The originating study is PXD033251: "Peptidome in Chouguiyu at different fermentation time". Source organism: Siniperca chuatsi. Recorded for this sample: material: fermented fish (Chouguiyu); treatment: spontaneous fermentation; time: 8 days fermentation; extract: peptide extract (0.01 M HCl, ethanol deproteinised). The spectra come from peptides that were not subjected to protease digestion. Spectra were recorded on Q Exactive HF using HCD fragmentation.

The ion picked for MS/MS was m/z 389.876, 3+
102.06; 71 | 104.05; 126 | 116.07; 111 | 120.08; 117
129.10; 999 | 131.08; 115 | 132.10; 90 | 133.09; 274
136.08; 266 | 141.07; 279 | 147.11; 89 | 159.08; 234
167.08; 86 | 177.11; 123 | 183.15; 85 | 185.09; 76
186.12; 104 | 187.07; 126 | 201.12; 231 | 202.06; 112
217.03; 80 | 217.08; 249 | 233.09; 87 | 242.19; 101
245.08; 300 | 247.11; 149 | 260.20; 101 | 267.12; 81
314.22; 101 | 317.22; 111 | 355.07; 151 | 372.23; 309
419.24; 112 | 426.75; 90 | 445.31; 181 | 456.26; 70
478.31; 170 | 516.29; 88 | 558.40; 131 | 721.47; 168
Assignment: ADEMYLKGKL, very high
Monoisotopic mass: 1166.6005 Da; Share of listed intensity explained: 29%; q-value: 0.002; Neutral mass: 1166.606 Da; Residues whose order the peaks leave open: A1-D2
Annotated peaks: 136.08 (Y immonium) | 159.08 (a2) | 445.31 (y4) | 721.47 (y6) | 558.40 (y5) | 187.07 (b2) | 104.05 (M immonium) | 317.22 (y3) | 242.19 (y2-H2O) | 260.20 (y2) | 314.22 (int(KGK)) | 426.75 (y7 2+) | 132.10 (y1) | 102.06 (E immonium)